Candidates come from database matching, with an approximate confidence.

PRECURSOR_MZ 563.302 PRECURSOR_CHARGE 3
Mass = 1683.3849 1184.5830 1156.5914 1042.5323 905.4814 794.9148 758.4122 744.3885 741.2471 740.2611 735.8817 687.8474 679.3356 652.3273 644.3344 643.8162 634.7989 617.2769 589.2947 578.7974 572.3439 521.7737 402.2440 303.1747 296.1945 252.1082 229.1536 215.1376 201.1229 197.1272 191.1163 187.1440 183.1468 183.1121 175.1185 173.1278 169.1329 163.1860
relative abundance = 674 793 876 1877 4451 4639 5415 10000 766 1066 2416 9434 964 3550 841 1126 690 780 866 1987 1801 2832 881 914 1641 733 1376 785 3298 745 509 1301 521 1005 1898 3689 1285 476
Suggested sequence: VTIAFNHFGEGLVQR
P(correct): 0.99
Not ruled out: n/a
Modifications: none
Chemical formula: C77H118N22O21
Monoisotopic mass: 1686.8842 Da
Share of listed intensity explained: 87%
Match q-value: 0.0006
Observed mass: 1686.884 Da
Assigned peaks:
m/z 744.3885: y13++
m/z 687.8474: y12++
m/z 758.4122: y7
m/z 794.9148: y14++
m/z 905.4814: y8
m/z 173.1278: a2
m/z 652.3273: y11++
m/z 201.1229: b2
m/z 521.7737: y9++
m/z 735.8817: y13-NH3++
m/z 578.7974: y10++
m/z 175.1185: y1
m/z 1042.5323: y9
m/z 572.3439: y5
m/z 296.1945: b3-H2O
m/z 187.1440: int. TI-CO
m/z 643.8162: y11-NH3++
m/z 183.1121: b2-H2O
m/z 679.3356: y12-NH3++
m/z 303.1747: y2
m/z 402.2440: y3
m/z 1156.5914: y10
m/z 215.1376: int. TI
m/z 197.1272: int. TI-H2O
m/z 252.1082: int. NH

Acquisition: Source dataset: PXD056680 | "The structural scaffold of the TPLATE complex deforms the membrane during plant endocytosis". The sample was prepared from Arabidopsis thaliana. Protein digestion was performed with trypsin.